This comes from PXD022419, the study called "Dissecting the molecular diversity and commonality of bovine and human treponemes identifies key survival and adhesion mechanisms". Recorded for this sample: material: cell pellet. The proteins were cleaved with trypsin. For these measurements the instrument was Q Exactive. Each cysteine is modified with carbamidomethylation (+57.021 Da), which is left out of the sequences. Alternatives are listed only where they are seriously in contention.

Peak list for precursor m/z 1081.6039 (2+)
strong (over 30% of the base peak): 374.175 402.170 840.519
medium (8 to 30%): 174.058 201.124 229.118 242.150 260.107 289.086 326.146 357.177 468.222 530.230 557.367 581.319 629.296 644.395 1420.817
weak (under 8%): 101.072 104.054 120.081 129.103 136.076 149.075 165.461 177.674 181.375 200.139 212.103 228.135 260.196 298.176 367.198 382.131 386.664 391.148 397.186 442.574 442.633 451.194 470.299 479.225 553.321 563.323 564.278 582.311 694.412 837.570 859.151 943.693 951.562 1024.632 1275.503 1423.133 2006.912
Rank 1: (ac)-MDIQVIPNNAALPVSPTVIK
Probability: 99%
Modifications: acetylation on the N-terminus
Formula: C97H164N24O29S
Cleavages seen: 11 of 19
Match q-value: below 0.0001
Observed mass: 2161.193 Da
Fragment ions: y_2 260.196, y_5 557.367, y_6 644.395, y_8 840.519, y_10 1024.632, y_14 1420.817, b_1 174.058, b_2 289.086, b_3 402.170, b_4 530.230, b_5 629.296, y_1-H2O 129.103, a_3 374.175, internal QV-CO 200.139, internal TV 201.124, internal PN 212.103, internal QV 228.135, internal DI 229.118, internal IQ 242.150, internal PTV 298.176, internal PNN 326.146, internal DIQ 357.177, internal PNNA 397.186, internal PNNAA 468.222, imm Q 101.072, imm M 104.054